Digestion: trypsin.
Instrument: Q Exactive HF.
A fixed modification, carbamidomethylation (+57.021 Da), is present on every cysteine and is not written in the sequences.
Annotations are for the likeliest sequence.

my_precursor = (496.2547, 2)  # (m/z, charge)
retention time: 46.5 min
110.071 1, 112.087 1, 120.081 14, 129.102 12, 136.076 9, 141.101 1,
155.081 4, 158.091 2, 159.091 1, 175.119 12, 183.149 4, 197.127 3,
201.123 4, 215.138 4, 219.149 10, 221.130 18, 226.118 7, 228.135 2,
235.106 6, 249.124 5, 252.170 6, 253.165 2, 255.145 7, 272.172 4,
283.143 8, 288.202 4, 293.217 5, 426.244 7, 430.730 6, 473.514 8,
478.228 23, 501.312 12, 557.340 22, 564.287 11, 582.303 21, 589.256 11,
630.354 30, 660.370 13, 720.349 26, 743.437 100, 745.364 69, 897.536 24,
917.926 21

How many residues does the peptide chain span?
It contains 7 residues.

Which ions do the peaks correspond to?
y_1 = 175.12, y_2 = 272.17, y_4 = 582.30, y_5 = 745.36, b_5 = 720.35, y_1-NH3 = 158.09, y_2-NH3 = 255.15, y_4-NH3++ = 283.14, a_2 = 219.15, imm(R-NH3) = 112.09, imm(F) = 120.08, imm(Y) = 136.08

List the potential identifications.
VFYFYPR
Probability: 95%

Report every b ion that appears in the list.
b5.

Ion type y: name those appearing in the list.
y1, y2, y4 and y5.